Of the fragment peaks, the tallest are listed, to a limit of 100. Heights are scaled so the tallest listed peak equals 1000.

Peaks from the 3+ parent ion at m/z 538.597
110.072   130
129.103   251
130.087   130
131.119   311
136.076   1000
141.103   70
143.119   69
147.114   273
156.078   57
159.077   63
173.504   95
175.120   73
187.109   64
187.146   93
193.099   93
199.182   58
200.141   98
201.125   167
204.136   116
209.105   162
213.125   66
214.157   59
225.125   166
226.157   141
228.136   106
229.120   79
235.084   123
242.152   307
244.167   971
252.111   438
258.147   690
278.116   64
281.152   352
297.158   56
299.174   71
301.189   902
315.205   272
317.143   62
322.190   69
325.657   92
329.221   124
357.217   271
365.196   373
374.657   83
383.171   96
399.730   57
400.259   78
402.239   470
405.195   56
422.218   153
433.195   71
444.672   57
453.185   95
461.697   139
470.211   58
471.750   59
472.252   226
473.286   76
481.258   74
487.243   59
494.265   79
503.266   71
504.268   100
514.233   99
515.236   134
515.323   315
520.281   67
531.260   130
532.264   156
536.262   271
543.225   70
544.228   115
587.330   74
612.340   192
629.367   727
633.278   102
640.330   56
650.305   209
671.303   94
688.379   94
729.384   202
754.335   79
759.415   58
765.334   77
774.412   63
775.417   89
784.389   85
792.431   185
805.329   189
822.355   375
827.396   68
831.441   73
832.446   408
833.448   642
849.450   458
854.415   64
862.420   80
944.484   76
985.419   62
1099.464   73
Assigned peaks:
  147.114 y(1) +K
  244.167 y(2) +P
  315.205 y(3) +A
  402.239 y(4) +S
  515.323 y(5) +L
  629.367 y(6) +N
  792.431 y(7) +Y
  849.450 y(8) +G
  252.111 b(2) +NH
  365.196 b(3) +L
  422.218 b(4) +G
  536.262 b(5) +N
  650.305 b(6) +N
  325.657 b(6) 2+
  765.334 b(7) +D
  383.171 b(7) 2+
  822.355 b(8) +G
  985.419 b(9) +Y
  1099.464 b(10) +N
  129.103 y(1)-H2O
  130.087 y(1)-NH3
  226.157 y(2)-H2O
  612.340 y(6)-NH3
  831.441 y(8)-H2O
  235.084 b(2)-NH3
  405.195 b(4)-NH3
  633.278 b(6)-NH3
  317.143 b(6)-NH3 2+
  374.657 b(7)-NH3 2+
  805.329 b(8)-NH3
  159.077 int SA
  200.141 int NL-CO
  201.125 int LS
  228.136 int NL
  278.116 int YN
  110.072 imm(H)
  136.076 imm(Y)
Top candidate: NHLGNNDGYNLSAPK (99%)
Modifications: none
Formula: C68H104N22O24
Calculated mass: 1612.7594 Da
Matched intensity: 50%
Bonds covered: 13 of 14
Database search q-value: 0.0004
Neutral mass: 1612.769 Da
Specificity: one end was not made by the enzyme

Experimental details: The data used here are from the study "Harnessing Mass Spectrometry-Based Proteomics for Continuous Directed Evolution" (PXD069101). This sample is of Saccharomyces cerevisiae origin. Conditions of this sample: method: nano C18 LC, Orbitrap Fusion DDA, label-free. The protein sample was treated with trypsin for digestion. Fragmentation was done with HCD.